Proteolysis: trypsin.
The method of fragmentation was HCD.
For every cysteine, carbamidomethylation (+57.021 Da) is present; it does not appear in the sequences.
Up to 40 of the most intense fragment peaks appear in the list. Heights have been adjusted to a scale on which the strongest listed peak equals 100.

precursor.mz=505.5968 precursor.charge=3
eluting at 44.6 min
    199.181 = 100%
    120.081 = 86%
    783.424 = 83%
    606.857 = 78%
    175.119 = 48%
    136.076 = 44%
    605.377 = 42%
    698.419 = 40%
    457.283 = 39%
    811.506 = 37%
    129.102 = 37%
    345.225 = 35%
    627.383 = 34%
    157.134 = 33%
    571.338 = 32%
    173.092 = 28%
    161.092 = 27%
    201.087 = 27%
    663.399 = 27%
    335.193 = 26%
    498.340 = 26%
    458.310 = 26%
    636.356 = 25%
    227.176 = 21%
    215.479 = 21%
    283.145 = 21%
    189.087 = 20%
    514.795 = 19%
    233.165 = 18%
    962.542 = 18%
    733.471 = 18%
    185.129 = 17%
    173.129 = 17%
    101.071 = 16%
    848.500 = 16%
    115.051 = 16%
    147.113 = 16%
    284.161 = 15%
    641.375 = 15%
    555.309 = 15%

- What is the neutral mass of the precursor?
  1513.769 Da, the result of (m/z minus 1.00728) times 3.

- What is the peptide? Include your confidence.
  GGQYFNDKFIGLR
Confidence in the match: 99%

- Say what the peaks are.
  175.119: y1
345.225: y3
458.310: y4
605.377: y5
733.471: y6
848.500: y7
962.542: y8
555.309: y9^2+
115.051: b2
101.071: immonium Q
120.081: immonium F
136.076: immonium Y

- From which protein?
  Synaptic vesicle glycoprotein 2A (SV2A, Q7L0J3, Homo sapiens), residues 508 to 520.